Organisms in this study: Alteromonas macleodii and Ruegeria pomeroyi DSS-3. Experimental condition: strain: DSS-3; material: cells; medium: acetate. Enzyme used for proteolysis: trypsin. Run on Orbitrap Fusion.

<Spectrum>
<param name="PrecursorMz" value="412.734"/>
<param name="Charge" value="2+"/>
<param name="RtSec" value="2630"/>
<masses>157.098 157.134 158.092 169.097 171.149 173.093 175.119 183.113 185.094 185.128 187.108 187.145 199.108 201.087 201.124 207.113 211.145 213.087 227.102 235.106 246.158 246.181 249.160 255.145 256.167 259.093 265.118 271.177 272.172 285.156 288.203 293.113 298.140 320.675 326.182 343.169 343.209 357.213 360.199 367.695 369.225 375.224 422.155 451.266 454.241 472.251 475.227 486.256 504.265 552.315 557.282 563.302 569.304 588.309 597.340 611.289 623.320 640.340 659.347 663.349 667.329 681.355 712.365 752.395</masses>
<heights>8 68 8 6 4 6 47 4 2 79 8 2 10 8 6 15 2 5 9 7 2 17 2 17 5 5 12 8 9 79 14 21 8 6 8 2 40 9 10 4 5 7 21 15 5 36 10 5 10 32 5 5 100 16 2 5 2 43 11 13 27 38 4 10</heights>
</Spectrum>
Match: ALAPEAPR - almost certain, 99%
Modified residues: none; Monoisotopic mass: 823.4552 Da; Intensity explained: 59%; From protein: Uncharacterized protein (SPO1128, Q5LUC6); Position in protein: 219-226; Protein's organism: Ruegeria pomeroyi; Precursor neutral mass: 823.453 Da; Order not fixed by the main ion series: A1-L2
What each peak is: 175.119 (y1) | 272.172 (y2) | 343.209 (y3) | 472.251 (y4) | 569.304 (y5) | 285.156 (y5++) | 640.340 (y6) | 320.675 (y6++) | 185.128 (b2) | 256.167 (b3) | 158.092 (y1-NH3) | 255.145 (y2-NH3) | 326.182 (y3-NH3) | 454.241 (y4-H2O) | 623.320 (y6-NH3) | 157.134 (a2) | 169.097 (internal AP) | 173.093 (internal EA-CO) | 199.108 (internal PE-CO) | 201.087 (internal EA) | 227.102 (internal PE) | 298.140 (internal APE)